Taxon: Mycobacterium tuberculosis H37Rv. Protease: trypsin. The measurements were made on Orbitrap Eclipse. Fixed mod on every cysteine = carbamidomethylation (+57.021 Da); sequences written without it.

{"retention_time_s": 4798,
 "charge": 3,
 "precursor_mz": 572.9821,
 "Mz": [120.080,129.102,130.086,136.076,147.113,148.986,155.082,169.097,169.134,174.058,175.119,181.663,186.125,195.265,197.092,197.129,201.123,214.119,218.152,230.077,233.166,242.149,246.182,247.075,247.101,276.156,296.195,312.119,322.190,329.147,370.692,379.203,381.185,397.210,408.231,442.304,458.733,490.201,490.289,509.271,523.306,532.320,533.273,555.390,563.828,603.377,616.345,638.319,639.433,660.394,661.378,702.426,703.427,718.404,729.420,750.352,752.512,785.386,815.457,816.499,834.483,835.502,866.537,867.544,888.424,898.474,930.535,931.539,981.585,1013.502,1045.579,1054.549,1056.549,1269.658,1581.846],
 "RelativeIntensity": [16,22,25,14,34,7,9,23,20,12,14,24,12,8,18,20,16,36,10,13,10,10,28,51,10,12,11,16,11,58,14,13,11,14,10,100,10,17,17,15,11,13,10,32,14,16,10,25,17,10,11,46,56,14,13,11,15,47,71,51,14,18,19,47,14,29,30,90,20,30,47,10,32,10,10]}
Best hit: NPLAHLQQPDITLEK
Certainty: 0.90
Molecular formula: C76H125N21O24
Mass error: +2.2 ppm
Explained intensity: 14%
Bond coverage: 6 of 14
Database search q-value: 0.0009
Neutral mass: 1715.924 Da
What each peak is: 129.102 y1-18, 130.086 y1-17, 147.113 y1, 276.156 y2, 379.203 b4-17, 408.231 y7^2, 490.289 y4, 603.377 y5, 718.404 y6, 815.457 y7, 1054.549 y9-17
Another precursor seems to contribute: VNDLM(ox)LPVVK, charge 2, m/z 572.33; its peaks: 214.119 b2, 246.182 y2, 329.147 b3, 442.304 y4, 555.390 y5, 702.426 y6, 898.474 b8, 930.535 y8